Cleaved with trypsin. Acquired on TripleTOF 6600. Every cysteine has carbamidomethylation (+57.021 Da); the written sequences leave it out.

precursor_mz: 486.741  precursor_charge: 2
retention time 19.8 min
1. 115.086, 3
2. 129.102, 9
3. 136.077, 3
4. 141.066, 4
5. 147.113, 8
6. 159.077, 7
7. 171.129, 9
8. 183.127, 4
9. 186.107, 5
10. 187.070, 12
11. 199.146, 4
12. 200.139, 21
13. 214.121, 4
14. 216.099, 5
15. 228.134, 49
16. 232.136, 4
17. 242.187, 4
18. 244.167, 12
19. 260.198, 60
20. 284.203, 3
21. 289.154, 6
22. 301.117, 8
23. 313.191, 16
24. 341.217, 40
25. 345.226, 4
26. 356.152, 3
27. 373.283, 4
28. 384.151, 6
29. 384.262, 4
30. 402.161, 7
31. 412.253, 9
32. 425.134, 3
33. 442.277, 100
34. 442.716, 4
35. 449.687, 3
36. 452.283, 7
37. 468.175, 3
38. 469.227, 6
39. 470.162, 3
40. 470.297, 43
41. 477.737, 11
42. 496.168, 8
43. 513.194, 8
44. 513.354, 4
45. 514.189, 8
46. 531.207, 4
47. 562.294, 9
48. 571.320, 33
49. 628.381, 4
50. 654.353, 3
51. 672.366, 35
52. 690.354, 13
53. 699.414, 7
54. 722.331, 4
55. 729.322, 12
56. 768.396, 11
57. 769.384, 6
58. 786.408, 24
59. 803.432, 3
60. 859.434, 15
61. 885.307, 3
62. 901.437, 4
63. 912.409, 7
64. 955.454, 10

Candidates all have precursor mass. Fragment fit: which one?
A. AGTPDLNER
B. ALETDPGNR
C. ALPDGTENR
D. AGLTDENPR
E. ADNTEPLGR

Answer: E, ADNTEPLGR. Looking at matched b and y ions, we get 1 for A, 1 for B, 1 for C, 1 for D and 11 for E.

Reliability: confident
Peak labels: [(159.077, "a2"), (187.070, "b2"), (232.136, "y2"), (301.117, "b3"), (345.226, "y3"), (384.151, "b4-H2O"), (402.161, "b4"), (442.277, "y4"), (477.737, "prec-H2O^2+"), (513.194, "b5-H2O"), (531.207, "b5"), (571.320, "y5"), (654.353, "y6-H2O"), (672.366, "y6"), (768.396, "y7-H2O"), (769.384, "y7-NH3"), (786.408, "y7"), (901.437, "y8")]